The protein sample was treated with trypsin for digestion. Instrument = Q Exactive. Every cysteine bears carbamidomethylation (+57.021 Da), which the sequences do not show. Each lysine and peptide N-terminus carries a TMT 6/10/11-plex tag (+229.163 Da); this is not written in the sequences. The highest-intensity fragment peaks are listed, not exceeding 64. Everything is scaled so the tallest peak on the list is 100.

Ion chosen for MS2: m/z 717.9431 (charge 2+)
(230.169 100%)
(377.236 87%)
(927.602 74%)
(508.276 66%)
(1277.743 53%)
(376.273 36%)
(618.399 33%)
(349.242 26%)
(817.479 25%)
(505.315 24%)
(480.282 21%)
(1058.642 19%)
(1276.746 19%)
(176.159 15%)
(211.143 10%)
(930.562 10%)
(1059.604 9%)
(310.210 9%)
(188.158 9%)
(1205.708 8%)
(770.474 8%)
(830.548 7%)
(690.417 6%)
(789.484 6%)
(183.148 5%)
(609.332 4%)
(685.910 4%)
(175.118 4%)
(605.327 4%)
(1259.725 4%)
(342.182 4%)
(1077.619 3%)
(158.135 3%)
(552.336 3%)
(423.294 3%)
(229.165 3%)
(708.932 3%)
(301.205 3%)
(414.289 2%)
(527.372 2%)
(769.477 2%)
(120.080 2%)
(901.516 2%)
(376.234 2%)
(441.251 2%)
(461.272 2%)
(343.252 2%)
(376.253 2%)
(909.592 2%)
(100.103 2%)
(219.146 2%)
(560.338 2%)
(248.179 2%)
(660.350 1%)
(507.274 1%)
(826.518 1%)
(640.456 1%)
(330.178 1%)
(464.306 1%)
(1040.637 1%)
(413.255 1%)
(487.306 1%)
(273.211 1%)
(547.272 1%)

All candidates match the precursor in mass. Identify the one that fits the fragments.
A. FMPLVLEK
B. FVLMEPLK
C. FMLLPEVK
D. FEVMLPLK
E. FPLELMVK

Answer: A

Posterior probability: 0.99
Marked peaks:
ion	m/z
cleaved tag	230.169
b1	377.236
y6	927.602
b2	508.276
y1	376.273
y3	618.399
a1	349.242
b5	817.479
y2	505.315
a2	480.282
y7	1058.642
PL internal	211.143
b6	930.562
b7	1059.604
PLV internal	310.210
y5	830.548
a5	789.484
PL-CO internal	183.148
b3	605.327
MPL internal	342.182
PLVLE internal	552.336
PLVL internal	423.294
p-H2O²⁺	708.932
Imm-F	120.080
MPLV internal	441.251
y6-H2O	909.592
y6²⁺	464.306
y7-H2O	1040.637
y2-H2O	487.306